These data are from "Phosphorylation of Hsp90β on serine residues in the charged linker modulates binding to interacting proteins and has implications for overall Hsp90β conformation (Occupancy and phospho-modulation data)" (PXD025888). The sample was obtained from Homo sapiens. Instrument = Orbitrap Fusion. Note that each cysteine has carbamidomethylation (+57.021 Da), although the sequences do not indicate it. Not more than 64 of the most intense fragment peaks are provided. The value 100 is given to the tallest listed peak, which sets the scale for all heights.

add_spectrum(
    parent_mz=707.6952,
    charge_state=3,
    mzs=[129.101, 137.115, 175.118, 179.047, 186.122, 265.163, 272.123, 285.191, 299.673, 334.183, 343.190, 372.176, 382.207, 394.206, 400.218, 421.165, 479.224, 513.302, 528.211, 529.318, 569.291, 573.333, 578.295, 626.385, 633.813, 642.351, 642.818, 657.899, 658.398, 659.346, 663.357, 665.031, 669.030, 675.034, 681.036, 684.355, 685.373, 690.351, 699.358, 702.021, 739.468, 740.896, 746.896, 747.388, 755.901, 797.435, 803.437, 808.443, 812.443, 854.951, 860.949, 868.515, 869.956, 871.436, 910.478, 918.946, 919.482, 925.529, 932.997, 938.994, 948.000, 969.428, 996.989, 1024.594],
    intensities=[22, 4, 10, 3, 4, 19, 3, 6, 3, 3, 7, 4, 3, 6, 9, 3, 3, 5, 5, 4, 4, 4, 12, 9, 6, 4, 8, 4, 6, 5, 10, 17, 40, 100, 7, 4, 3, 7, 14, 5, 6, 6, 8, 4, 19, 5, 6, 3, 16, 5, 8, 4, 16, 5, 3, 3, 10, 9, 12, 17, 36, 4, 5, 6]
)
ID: KGVDLLLEGVQGESS(ph)PTRR 0.95
Modifications: phosphorylation on S15; Precursor mass error: +0.5 ppm; Order not shown by the fragments: Q11-S15, P16-R18
Ion assignments: prec-H3PO4+++ = 675.034, y18-H3PO4++ = 948.000, y4++ = 265.163, y14-H3PO4++ = 755.901, y16-H3PO4++ = 869.956, y15-H3PO4++ = 812.443, y13-H3PO4++ = 699.358, y11-H3PO4++ = 578.295, y1 = 175.118, y17-H3PO4++ = 919.482, b4 = 400.218, b9 = 925.529, b6 = 626.385, y12-H3PO4++ = 642.818, y6-H3PO4++ = 343.190, b7 = 739.468, b10 = 1024.594, b3 = 285.191, b5 = 513.302, prec-NH3+++ = 702.021, y8-H3PO4 = 871.436, y18++ = 996.989, b8 = 868.515, y4 = 529.318, b2 = 186.122, int. GVD = 272.123, y16++ = 918.946, y5-H3PO4++ = 299.673, b4-H2O = 382.207, y6-H3PO4 = 685.373